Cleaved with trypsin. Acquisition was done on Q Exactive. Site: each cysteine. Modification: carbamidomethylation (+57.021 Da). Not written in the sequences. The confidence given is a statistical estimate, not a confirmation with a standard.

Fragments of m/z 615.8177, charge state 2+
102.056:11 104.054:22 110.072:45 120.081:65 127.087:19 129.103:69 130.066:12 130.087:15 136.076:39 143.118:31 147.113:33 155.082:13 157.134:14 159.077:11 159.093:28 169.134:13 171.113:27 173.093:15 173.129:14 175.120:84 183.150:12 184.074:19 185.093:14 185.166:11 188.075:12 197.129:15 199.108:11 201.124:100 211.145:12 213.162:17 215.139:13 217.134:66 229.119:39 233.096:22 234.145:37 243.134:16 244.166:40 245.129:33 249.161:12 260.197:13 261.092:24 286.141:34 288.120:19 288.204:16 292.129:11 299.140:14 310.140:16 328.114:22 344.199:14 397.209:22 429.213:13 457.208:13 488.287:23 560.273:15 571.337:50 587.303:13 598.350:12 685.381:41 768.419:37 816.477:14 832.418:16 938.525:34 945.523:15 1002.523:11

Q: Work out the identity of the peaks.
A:
  104.054 imm. M
  159.093 imm. W
  175.120 y1
  201.124 a2
  229.119 b2
  286.141 b3
  288.204 y2
  571.337 y4
  685.381 y5
  768.419 y6-CH4SO
  832.418 y6
  938.525 y8-CH4SO
  1002.523 y8

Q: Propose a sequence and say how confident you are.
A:
1) DLGLM[+15.9949]NPWLR	firm